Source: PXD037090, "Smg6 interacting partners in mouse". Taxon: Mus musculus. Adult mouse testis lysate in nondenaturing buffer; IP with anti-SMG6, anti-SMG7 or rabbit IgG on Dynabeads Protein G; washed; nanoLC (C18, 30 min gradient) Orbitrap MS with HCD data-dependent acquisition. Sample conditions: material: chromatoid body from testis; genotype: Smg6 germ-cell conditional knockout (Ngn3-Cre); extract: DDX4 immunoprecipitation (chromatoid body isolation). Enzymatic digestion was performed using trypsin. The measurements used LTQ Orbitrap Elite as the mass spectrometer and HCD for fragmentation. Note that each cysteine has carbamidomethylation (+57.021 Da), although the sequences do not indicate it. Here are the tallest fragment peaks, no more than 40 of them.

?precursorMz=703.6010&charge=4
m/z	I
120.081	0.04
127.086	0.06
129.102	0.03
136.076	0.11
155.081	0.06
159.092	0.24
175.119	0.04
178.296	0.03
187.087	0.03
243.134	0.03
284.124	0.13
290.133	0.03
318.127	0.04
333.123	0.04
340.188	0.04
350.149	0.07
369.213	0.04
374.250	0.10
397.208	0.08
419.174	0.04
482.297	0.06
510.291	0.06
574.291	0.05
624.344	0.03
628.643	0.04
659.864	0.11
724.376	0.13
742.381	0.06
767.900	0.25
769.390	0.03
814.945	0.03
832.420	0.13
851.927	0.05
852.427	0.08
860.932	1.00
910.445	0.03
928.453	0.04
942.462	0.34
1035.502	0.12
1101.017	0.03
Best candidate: GPELLTMW[+15.9949]FGESEANVREIFDKAR
Estimated probability: 70%
Not ruled out: GPELLTM[+15.9949]WFGESEANVREIFDKAR - 25%
Protein: Transitional endoplasmic reticulum ATPase (Vcp, Q01853)
Organism: Mus musculus
Interpreted peaks for the first candidate: 120.08 (imm(F)), 127.09 (a2), 155.08 (b2), 159.09 (imm(W)), 175.12 (y1), 243.13 (internal EL), 284.12 (b3), 340.19 (internal PEL), 350.15 (internal W[+15.9949]F), 369.21 (a4), 374.25 (y3), 397.21 (b4), 482.30 (a5), 510.29 (b5), 574.29 (y15 3+), 624.34 (y10 2+), 659.86 (y11 2+), 742.38 (b7), 767.90 (y13 2+), 832.42 (y14 2+), 851.93 (y15-H2O 2+), 852.43 (y15-NH3 2+), 860.93 (y15 2+), 1035.50 (y17 2+), 1101.02 (y18 2+)